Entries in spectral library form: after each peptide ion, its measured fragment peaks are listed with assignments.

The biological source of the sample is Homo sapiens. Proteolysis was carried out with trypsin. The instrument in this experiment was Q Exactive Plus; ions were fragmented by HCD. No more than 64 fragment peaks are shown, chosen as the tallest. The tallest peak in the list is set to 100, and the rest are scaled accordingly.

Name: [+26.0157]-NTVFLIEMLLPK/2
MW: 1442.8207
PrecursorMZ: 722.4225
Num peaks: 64
101.0714 17
102.0554 26 immonium E
110.0718 16
113.0715 12 a1
120.0812 100 immonium F
129.1025 34 y1-H2O
130.0865 13 y1-NH3
136.0757 45
141.0659 8 b1
143.1180 14
147.1126 21 y1
157.1340 7
159.0919 15
169.1345 7
171.0766 7
171.1127 14
173.1285 14 int(TV-CO)
175.1192 29
187.1443 11
189.0885 6
196.1076 13
197.0928 12
198.0877 27
199.1803 12 int(LI-CO)
201.1229 25 int(TV)
211.1451 6 int(LP)
214.1187 36 a2
215.1420 21
224.1031 89 b2-H2O
226.1552 14 y2-H2O
227.1754 13 int(LI)
229.1182 7
233.1649 6 int(FL-CO)
242.1137 90 b2
242.1498 7
243.1355 7 int(IE)
244.1657 66 y2
261.1593 7 int(FL)
269.1616 25
295.1762 14
296.1617 15
297.1566 22
313.1874 26 a3
323.1694 28 b3-H2O
341.1831 40 b3
357.2503 21 y3
358.2092 7
374.1735 18 int(IEM)
464.9580 14
487.2589 17 int(LIEM)
488.2539 26 b4
582.3155 12
600.3439 7
601.3401 16 b5
634.3246 16
681.3781 6
730.4149 17 y6
747.4109 22
843.4947 27 y7
909.4045 7
956.5758 19 y8
1103.6595 45 y9
1104.6487 21
1202.7045 15 y10
Conf.: 90%